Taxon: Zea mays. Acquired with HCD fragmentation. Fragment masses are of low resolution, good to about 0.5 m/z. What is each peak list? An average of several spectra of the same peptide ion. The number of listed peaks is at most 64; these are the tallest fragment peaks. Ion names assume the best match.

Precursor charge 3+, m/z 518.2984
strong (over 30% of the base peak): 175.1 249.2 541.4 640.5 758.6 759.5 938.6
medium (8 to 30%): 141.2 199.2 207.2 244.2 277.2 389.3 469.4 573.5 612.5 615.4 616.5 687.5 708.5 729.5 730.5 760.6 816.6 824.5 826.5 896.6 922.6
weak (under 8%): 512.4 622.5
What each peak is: y1 (175.1) | y3 (389.3) | precursor-H2O^3 (512.4) | b5 (541.4) | a6 (612.5) | y5 (615.4) | y5 iso1 (616.5) | b6-H2O (622.5) | b12^2 or b6 (640.5) | y6 (729.5) | y6 iso1 (730.5) | y7 (816.6) | b8 (824.5) | y8-NH3 (896.6) | b9 (938.6)
Suggested sequence: IVRGDVPSNLLDVR - 99%
Mods: none
Formula: C67H117N21O21
Share of listed intensity explained: 62%
Bond coverage: 6 of 13
Residues the ladder does not order: I1-D5, V6-P7, D12-V13